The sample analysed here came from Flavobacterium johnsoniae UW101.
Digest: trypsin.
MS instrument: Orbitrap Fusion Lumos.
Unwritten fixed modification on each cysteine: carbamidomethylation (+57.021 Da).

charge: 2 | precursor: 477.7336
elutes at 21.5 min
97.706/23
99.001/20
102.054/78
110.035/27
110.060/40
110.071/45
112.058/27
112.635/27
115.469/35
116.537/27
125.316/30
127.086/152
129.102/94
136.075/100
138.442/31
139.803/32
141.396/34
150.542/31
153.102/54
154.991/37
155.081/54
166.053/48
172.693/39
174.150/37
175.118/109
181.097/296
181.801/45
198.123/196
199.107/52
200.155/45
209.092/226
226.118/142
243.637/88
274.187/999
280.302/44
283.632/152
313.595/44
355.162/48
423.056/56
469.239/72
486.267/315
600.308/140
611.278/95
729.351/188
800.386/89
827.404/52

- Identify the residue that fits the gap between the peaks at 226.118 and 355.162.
  Here the gap is 129.044, a match for glutamate (E) with its residue mass of 129.043.

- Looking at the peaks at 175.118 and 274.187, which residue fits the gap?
  Delta = 99.069; match: valine (V) (residue mass 99.068).

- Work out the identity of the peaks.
  274.187  y2
486.267  y4
209.092  b2-NH3
198.123  a2
729.351  y6
127.086  a1
226.118  b2
600.308  y5
175.118  y1
800.386  y7
243.637  y4^2+
102.054  imm(E)
469.239  y4-NH3
155.081  b1
355.162  b3

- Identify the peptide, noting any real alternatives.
  (+26.02)-QAENPDVR
Probability correct: 0.90